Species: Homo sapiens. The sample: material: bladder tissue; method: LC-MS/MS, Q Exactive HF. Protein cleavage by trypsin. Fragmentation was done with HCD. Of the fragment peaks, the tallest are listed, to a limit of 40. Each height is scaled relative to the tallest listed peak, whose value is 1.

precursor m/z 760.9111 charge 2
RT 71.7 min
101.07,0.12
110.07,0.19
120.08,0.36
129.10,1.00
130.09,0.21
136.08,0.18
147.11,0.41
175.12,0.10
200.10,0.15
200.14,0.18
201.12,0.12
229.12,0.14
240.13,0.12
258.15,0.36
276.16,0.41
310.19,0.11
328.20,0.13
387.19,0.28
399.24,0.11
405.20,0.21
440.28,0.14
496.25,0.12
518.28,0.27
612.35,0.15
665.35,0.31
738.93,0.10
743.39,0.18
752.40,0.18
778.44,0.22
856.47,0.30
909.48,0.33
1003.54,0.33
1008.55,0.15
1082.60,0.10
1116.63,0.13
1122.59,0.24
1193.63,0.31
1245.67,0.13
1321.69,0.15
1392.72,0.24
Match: KAQANVMLFLEEK
Probability: 99%
Modifications: none
Chemical formula: C68H113N17O20S
Calculated monoisotopic mass: 1519.8069 Da
Order taken from the database: none
Explained peaks: imm. Q 101.07, imm. F 120.08, y_1-H2O 129.10, y_1-NH3 130.09, y_1 147.11, internal AQ 200.10, b_2 200.14, y_2-H2O 258.15, y_2 276.16, b_3-H2O 310.19, b_3 328.20, y_3-H2O 387.19, b_4 399.24, y_3 405.20, b_5-NH3 496.25, y_4 518.28, b_6 612.35, y_5 665.35, b_7 743.39, precursor-NH3^2 752.40, y_6 778.44, b_8 856.47, y_7 909.48, b_9 1003.54, y_8 1008.55, b_10 1116.63, y_9 1122.59, y_10 1193.63, b_11 1245.67, y_11 1321.69, y_12 1392.72